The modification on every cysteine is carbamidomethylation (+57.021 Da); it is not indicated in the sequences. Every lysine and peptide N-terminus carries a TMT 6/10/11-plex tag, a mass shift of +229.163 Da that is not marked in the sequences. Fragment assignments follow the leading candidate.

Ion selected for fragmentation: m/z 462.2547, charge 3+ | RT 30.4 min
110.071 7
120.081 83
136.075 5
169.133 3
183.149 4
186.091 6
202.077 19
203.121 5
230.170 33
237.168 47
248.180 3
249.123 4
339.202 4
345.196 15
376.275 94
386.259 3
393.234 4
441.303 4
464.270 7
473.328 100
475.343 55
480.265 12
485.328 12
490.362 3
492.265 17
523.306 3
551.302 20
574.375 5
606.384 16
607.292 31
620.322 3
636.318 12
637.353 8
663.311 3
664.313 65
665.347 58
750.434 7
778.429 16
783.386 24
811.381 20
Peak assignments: 376.275: y1, 473.328: y2, 237.168: y2++, 574.375: y3, 345.196: b1, 492.265: b2, 607.292: b3, 664.313: b4, 811.381: b5, 464.270: a2, 636.318: a4, 783.386: a5, 249.123: int. FT, 120.081: immonium F, 230.170: whole tag
Match: DFN[+0.9840]GFTPK
Reliability: high
Modifications: deamidation on N3 | Elemental formula: C59[13C]8H99N11[15N]2O18 | Monoisotopic mass: 1383.7440 Da | Cleavages seen: 7 of 7

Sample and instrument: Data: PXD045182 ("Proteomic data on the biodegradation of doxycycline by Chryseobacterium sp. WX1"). The sample is from Chryseobacterium sp. P567. Recorded for this sample: strain: WX1; material: cells; time: 24 h; medium: doxycycline degradation medium. Digestion protease: trypsin. These are HCD spectra acquired on Orbitrap Exploris 480.